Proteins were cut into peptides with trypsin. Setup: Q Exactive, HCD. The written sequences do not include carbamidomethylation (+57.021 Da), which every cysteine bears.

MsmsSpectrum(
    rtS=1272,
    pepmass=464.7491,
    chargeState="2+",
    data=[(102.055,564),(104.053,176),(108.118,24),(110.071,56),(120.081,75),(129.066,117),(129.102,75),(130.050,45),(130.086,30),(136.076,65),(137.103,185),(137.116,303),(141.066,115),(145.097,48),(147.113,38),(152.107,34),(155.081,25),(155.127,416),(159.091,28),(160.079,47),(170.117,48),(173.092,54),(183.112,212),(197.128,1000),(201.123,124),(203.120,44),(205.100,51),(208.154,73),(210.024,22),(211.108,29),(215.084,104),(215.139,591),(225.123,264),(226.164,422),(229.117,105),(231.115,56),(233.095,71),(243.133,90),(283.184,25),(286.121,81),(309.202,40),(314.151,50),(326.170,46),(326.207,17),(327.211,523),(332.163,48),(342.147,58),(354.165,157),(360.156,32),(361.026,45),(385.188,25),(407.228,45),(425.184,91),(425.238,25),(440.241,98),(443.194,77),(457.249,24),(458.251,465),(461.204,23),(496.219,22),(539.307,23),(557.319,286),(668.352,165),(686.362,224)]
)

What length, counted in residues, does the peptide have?
8 residues in total.

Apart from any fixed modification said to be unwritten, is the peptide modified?
Modified: yes (a heavy SILAC label on K8).

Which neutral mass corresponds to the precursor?
Applying (m/z − 1.00728) × 2 yields 927.484 Da.

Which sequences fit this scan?
- ELEVMTAK[+8.0142] | high, 99%

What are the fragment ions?
102.055 = a1; 104.053 = imm M; 137.116 = y1-H2O; 145.097 = internal TA-CO; 155.081 = internal TA-H2O; 155.127 = y1; 173.092 = internal TA; 201.123 = internal EV-CO; 203.120 = internal VM-CO; 205.100 = internal MT-CO; 208.154 = y2-H2O; 211.108 = internal EV-H2O; 215.084 = internal MT-H2O; 215.139 = a2; 225.123 = b2-H2O; 226.164 = y2; 229.117 = internal EV; 231.115 = internal VM; 233.095 = internal MT; 243.133 = b2; 309.202 = y3-H2O; 314.151 = internal VMT-H2O; 327.211 = y3; 332.163 = internal VMT; 342.147 = internal EVM-H2O; 354.165 = b3-H2O; 360.156 = internal EVM; 440.241 = y4-H2O; 458.251 = y4; 461.204 = internal EVMT; 539.307 = y5-H2O; 557.319 = y5; 668.352 = y6-H2O; 686.362 = y6